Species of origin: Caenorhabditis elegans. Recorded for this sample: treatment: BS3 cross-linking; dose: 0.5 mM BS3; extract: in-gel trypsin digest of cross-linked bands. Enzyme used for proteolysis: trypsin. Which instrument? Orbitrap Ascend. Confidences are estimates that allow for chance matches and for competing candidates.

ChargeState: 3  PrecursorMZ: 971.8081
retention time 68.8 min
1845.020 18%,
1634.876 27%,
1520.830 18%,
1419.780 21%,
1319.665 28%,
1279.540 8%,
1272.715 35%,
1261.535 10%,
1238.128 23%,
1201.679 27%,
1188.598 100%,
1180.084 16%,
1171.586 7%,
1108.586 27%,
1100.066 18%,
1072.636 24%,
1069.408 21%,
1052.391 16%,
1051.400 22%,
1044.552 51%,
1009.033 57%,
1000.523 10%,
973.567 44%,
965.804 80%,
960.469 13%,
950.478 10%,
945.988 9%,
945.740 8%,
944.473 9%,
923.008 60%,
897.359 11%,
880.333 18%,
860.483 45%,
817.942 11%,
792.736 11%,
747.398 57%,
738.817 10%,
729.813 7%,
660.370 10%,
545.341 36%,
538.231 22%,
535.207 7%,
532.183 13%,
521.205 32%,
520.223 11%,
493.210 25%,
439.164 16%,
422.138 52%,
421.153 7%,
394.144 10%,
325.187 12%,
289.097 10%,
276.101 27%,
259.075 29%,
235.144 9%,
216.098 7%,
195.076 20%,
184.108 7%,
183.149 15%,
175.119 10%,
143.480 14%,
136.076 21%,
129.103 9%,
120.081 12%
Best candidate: QM[Oxidation]YVC[Carbamidomethyl]QAD[Carbamidomethyl]PINTFAEVLISDLREK
Estimated confidence: fairly high
Other candidates: none
PTMs: oxidation on M2, carbamidomethylation on C5 and carbamidomethylation on D8
Calculated mass: 2912.4048 Da
Error: -0.8 ppm
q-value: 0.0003
Protein: Condensin complex subunit capg-1 (capg-1, G5EFJ4)
Location: 444-467
Order not shown by the fragments: Q1-M2, P9-I10, L21-K24
Interpreted peaks: 1188.60 is y20 2+, 965.80 is precursor-H2O 3+, 923.01 is y16 2+, 1009.03 is y17 2+, 747.40 is y6, 422.14 is b3-NH3, 1044.55 is y18 2+, 860.48 is y7, 973.57 is y8, 545.34 is y4, 1272.72 is y11, 521.21 is b4-NH3, 259.08 is b2-NH3, 1319.67 is y22 2+, 276.10 is b2, 1108.59 is y19 2+, 1201.68 is y10, 1634.88 is y14, 1072.64 is y9, 1238.13 is y21 2+, 538.23 is b4, 1051.40 is b8-H2O, 136.08 is immonium Y, 1419.78 is y12, 1069.41 is b8, 1845.02 is y16, 1100.07 is y19-NH3 2+, 1520.83 is y13, 880.33 is b7-NH3, 1052.39 is b8-NH3, 1180.08 is y20-NH3 2+, 439.16 is b3, 532.18 is internal C[Carbamidomethyl]QAD[Carbamidomethyl], 325.19 is internal PIN, 120.08 is immonium F, 897.36 is b7, 817.94 is y14 2+, 520.22 is b4-H2O, 660.37 is y5, 1000.52 is y17-NH3 2+, 950.48 is precursor-CH4SO 3+, 289.10 is internal C[Carbamidomethyl]Q, 1261.54 is b10-H2O, 129.10 is y1-H2O, 1279.54 is b10, 421.15 is b3-H2O, 216.10 is internal NT